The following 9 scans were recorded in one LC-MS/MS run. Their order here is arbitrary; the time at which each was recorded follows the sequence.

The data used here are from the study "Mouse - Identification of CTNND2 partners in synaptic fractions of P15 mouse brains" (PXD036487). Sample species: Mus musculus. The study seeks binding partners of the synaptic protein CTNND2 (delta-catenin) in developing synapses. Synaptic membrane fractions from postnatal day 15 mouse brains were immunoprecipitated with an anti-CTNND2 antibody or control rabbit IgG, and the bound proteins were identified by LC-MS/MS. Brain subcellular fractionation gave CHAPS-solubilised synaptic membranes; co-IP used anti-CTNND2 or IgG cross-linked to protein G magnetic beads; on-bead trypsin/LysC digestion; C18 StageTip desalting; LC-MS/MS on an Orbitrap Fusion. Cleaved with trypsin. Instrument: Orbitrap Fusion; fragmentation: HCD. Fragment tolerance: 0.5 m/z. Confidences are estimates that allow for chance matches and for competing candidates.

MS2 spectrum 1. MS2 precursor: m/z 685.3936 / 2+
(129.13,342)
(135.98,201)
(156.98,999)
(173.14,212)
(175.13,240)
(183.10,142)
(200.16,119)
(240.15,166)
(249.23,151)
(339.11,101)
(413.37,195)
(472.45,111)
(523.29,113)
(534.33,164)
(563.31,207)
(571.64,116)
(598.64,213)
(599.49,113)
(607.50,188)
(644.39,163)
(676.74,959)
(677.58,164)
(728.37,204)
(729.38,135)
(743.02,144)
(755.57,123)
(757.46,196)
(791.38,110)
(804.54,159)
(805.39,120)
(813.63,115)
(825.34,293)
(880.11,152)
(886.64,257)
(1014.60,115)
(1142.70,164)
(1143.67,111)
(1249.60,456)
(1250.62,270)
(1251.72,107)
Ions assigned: 156.98 (y(1)-H2O), 175.13 (y(1)), 200.16 (a(2)), 339.11 (b(3)-NH3), 472.45 (y(4)), 644.39 (y(6)), 676.74 (prec-H2O++), 757.46 (y(7)), 886.64 (y(8)), 1014.60 (y(9)), 1142.70 (y(10)), 1143.67 (y(10) 13C)
Likeliest peptide: QVQKELGDVVVR
Confidence: 99%
tR = 29.4 min

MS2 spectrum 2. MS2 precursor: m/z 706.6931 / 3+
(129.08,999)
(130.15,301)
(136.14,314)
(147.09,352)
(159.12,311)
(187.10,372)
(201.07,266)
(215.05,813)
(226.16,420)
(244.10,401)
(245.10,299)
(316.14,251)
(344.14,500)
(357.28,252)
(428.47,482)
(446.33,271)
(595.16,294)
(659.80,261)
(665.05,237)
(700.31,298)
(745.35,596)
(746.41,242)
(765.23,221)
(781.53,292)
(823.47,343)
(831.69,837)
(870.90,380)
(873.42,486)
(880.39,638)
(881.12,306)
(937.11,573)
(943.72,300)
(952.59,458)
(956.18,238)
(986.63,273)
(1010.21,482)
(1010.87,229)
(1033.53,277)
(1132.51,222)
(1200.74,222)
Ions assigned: 129.08 (y(1)-H2O), 147.09 (y(1)), 159.12 (y(3)++), 187.10 (a(2)), 215.05 (b(2)), 316.14 (a(3)), 344.14 (b(3)), 446.33 (y(4)), 665.05 (y(12)++), 745.35 (y(7)), 746.41 (y(7) 13C), 831.69 (y(15)++), 873.42 (y(8)), 937.11 (b(17)++), 952.59 (y(17)++), 986.63 (b(18)++ or y(9)), 1010.21 (y(18)++), 1033.53 (b(9)), 1132.51 (b(10)), 1200.74 (y(11))
Likeliest peptide: VDELTCEKDVLQGELEAVK
Confidence: 99%
tR = 76.0 min

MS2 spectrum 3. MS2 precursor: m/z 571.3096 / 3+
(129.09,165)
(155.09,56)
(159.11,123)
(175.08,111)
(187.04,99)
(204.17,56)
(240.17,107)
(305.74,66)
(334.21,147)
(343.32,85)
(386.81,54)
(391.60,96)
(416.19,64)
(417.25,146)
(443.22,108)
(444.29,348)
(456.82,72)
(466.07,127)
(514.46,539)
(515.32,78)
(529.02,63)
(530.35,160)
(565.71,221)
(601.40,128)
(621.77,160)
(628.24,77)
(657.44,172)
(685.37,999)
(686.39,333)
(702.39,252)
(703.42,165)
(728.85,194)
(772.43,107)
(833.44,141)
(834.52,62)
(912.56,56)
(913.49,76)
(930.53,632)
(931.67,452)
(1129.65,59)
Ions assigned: 129.09 (a(1)), 175.08 (y(1)), 334.21 (b(7)-H2O++), 343.32 (b(7)++), 391.60 (b(8)++), 416.19 (a(4)), 417.25 (y(3)), 444.29 (b(4)), 456.82 (y(8)-H2O++), 466.07 (y(8)++), 514.46 (y(9)++), 530.35 (y(4)), 565.71 (prec-H2O+++), 601.40 (y(5)), 628.24 (b(6)), 657.44 (a(7)), 685.37 (b(7)), 686.39 (b(7) 13C), 702.39 (y(6)), 833.44 (y(7)), 834.52 (y(7) 13C), 912.56 (y(8)-H2O), 913.49 (y(8)-NH3), 930.53 (y(8)), 931.67 (y(8) 13C)
Likeliest peptide: RSTVPSGPPMTAILER
Confidence: 99%
tR = 51.4 min

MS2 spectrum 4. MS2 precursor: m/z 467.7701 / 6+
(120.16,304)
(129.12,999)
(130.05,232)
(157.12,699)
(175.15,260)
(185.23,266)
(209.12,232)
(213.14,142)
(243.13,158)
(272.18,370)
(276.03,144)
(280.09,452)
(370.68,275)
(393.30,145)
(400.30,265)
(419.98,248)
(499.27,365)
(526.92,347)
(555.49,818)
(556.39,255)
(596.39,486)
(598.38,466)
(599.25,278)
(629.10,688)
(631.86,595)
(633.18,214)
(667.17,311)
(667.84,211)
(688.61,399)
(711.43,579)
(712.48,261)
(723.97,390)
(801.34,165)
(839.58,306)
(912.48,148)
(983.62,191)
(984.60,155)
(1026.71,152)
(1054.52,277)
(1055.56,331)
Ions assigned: 120.16 (immonium F), 157.12 (a(2) or y(1)-H2O), 175.15 (y(1)), 185.23 (b(2)), 272.18 (y(2)), 393.30 (b(4)), 400.30 (y(3)), 499.27 (y(4)), 526.92 (y(10)++), 555.49 (y(11)++), 598.38 (y(5)), 629.10 (y(12)++), 688.61 (b(12)++), 711.43 (y(6)), 712.48 (y(6) 13C), 723.97 (b(13)++), 839.58 (y(7))
Likeliest peptide: LAAHPLNNRMWAAVFGGGVKLVVKPR
Confidence: 99%
tR = 64.6 min

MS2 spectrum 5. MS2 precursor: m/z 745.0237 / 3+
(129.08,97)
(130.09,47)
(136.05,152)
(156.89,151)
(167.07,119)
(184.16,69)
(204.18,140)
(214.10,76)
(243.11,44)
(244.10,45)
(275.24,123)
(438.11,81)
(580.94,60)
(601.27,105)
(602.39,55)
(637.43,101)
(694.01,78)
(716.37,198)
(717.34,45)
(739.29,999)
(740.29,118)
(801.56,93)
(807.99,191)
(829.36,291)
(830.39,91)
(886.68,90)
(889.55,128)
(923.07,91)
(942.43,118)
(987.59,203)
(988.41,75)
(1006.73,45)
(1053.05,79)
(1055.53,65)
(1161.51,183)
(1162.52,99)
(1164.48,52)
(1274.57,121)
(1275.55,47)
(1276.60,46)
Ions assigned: 129.08 (y(1)-H2O), 136.05 (immonium Y), 204.18 (y(2)), 243.11 (b(2)-NH3), 275.24 (y(3)), 438.11 (y(4)), 580.94 (b(10)-H2O++), 601.27 (y(5)), 602.39 (y(5) 13C), 637.43 (b(11)-H2O++), 694.01 (b(12)-H2O++), 716.37 (y(6)), 717.34 (y(6) 13C), 739.29 (prec-H2O+++), 801.56 (y(14)++), 807.99 (b(14)-H2O++), 829.36 (y(7)), 830.39 (y(7) 13C), 889.55 (b(15)-H2O++), 923.07 (y(16)++), 942.43 (y(8)), 987.59 (y(17)++), 1006.73 (b(17)-H2O++), 1053.05 (y(18)++), 1055.53 (y(9)), 1274.57 (b(11)-NH3), 1275.55 (b(11)-NH3 13C)
Likeliest peptide: QMENEGRGFELLLDYYAGK
Confidence: 99%
tR = 83.6 min

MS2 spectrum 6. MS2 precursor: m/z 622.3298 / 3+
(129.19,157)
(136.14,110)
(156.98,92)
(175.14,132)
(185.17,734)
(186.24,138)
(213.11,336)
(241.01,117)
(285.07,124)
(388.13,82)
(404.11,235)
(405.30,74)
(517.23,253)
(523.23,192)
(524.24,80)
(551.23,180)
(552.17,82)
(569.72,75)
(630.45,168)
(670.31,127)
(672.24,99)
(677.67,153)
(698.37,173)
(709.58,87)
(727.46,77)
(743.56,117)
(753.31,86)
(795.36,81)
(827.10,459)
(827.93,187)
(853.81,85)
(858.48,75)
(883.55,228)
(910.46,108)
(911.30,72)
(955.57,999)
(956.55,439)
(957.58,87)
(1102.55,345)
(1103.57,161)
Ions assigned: 136.14 (immonium Y), 156.98 (y(1)-H2O), 175.14 (y(1)), 185.17 (a(2)), 213.11 (b(2)), 285.07 (y(2)-H2O), 404.11 (y(3)), 405.30 (y(3) 13C), 517.23 (y(4)), 523.23 (b(4)), 524.24 (b(4) 13C), 630.45 (y(5)), 672.24 (y(11)++), 743.56 (y(6)), 753.31 (y(12)++), 827.10 (y(13)++), 858.48 (y(7)), 883.55 (y(14)++), 910.46 (b(7)), 911.30 (b(7) 13C), 955.57 (y(8)), 956.55 (y(8) 13C), 1102.55 (y(9)), 1103.57 (y(9) 13C)
Likeliest peptide: VLFYCHFPDLLLTQR
Confidence: 99%
tR = 91.9 min

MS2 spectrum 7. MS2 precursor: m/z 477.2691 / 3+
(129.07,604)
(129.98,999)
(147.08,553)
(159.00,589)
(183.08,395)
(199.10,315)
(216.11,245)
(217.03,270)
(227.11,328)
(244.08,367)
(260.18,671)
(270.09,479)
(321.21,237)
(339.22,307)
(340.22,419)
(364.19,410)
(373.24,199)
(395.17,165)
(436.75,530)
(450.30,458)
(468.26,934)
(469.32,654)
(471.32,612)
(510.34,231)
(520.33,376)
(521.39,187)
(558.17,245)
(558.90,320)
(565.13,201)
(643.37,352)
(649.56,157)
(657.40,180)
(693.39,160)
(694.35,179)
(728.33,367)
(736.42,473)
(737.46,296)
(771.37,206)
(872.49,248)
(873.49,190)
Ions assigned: 129.07 (y(1)-H2O), 147.08 (y(1)), 260.18 (y(2)), 321.21 (b(3)-H2O), 339.22 (b(3)), 373.24 (y(3)), 450.30 (b(4)-H2O), 468.26 (b(4)), 471.32 (prec-H2O+++), 520.33 (y(4)), 649.56 (y(5)), 694.35 (b(6)), 736.42 (y(6)), 737.46 (y(6) 13C)
Likeliest peptide: KPLEPESEFIIK
Confidence: 99%
tR = 47.0 min

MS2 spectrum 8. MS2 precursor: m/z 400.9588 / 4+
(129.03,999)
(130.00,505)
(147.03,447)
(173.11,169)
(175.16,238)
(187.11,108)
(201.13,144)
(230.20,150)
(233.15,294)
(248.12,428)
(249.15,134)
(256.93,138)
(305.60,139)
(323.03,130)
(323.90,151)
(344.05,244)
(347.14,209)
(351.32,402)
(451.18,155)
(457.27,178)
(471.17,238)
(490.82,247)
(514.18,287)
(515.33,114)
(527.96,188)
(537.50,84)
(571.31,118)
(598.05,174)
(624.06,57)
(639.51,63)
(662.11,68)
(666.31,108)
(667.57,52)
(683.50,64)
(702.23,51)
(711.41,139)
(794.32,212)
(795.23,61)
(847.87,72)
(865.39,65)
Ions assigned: 129.03 (y(1)-H2O), 147.03 (y(1)), 233.15 (a(2)), 248.12 (y(2)), 347.14 (y(3)), 514.18 (y(9)++), 527.96 (b(9)++), 571.31 (y(10)++), 683.50 (a(6)), 711.41 (b(6))
Likeliest peptide: IFKANHPMDAEVTK
Confidence: 99%
tR = 19.6 min

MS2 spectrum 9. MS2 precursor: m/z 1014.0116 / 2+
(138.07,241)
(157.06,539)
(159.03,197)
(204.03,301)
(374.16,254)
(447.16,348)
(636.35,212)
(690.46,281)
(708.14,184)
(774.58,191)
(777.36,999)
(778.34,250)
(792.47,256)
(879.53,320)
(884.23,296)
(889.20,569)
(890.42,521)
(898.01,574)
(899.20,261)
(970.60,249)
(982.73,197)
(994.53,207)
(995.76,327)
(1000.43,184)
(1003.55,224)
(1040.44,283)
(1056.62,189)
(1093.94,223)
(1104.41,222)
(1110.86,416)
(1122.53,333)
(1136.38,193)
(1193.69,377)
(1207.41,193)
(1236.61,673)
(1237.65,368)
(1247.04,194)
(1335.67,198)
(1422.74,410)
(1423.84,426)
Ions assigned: 157.06 (a(2)), 374.16 (y(3)), 636.35 (y(5)), 792.47 (y(7)), 879.53 (y(8)), 994.53 (y(9)), 1122.53 (y(10)), 1236.61 (y(11)), 1237.65 (y(11) 13C), 1335.67 (y(12)), 1422.74 (y(13)), 1423.84 (y(13) 13C)
Likeliest peptide: ALSSFVSVNQDSGVVYAQR
Confidence: 99%
tR = 65.8 min